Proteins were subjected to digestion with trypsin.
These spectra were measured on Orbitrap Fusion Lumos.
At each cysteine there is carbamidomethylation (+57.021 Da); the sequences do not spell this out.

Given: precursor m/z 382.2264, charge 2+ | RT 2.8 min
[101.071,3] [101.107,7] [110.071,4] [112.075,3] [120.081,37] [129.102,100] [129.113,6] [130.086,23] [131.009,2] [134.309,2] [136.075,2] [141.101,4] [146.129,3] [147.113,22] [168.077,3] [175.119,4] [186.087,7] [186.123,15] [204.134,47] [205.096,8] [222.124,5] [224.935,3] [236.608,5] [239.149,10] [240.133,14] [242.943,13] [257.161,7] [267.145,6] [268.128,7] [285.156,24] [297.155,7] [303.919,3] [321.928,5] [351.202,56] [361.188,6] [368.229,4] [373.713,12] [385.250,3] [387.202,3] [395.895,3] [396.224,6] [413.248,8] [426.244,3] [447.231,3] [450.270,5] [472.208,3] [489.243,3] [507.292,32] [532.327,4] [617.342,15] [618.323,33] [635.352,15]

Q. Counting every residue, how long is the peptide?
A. Its length is 7 residues.

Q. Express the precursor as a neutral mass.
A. M = (m/z − 1.00728) × 2 = 762.438 Da.

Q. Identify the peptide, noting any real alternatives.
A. KQGVFGK, confident, 99%

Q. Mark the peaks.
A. 129.102 y1-H2O; 351.202 y3; 204.134 y2; 120.081 imm F; 618.323 y6-NH3; 507.292 y5; 285.156 internal QGV; 130.086 y1-NH3; 147.113 y1; 635.352 y6; 617.342 b6; 186.123 y2-H2O; 240.133 b2-NH3; 373.713 parent-NH3++; 239.149 b2-H2O; 205.096 internal FG; 413.248 b4; 186.087 internal QG; 257.161 b2; 101.107 a1; 297.155 b3-NH3; 396.224 b4-NH3; 361.188 internal GVFG; 450.270 y4; 101.071 imm Q

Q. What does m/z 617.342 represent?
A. You are looking at b6 at m/z 617.342, which corresponds to the first 6 residues (KQGVFG), charge 1+.

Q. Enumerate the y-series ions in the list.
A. y1, y2, y3, y4, y5 and y6.